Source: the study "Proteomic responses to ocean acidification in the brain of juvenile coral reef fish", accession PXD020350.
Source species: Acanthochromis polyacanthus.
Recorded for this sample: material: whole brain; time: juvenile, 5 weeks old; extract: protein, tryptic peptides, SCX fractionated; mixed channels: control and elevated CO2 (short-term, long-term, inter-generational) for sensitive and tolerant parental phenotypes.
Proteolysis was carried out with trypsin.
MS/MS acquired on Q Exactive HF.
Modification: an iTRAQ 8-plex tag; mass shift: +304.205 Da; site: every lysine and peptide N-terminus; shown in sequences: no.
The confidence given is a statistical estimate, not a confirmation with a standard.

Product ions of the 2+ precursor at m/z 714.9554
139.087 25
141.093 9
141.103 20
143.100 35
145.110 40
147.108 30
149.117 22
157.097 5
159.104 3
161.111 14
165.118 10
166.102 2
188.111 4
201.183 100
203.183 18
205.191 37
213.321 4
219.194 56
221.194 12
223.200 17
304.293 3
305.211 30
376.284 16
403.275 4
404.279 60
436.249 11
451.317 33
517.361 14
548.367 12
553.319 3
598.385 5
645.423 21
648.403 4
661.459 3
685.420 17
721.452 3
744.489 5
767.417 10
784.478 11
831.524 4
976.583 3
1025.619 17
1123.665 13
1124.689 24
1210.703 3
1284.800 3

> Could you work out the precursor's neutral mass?
First m/z − 1.00728, then × 2: 1427.896 Da.

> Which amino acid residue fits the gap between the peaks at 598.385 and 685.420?
Difference 87.035, in line with serine (S) (residue mass 87.032).

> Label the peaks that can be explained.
[(305.211, "cleaved tag"), (376.284, "a1"), (404.279, "b1"), (451.317, "y1"), (517.361, "b2"), (598.385, "y2"), (645.423, "b3"), (685.420, "y3"), (744.489, "b4"), (784.478, "y4"), (831.524, "b5"), (1025.619, "y6")]

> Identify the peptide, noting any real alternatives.
1. VLQVSFK (prob. 99%)

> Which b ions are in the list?
b1, b2, b3, b4 and b5.

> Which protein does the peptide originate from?
ELAV-like protein (A0A3Q1FH11), residues 397 to 403 (other genes whose proteins hold it: 8).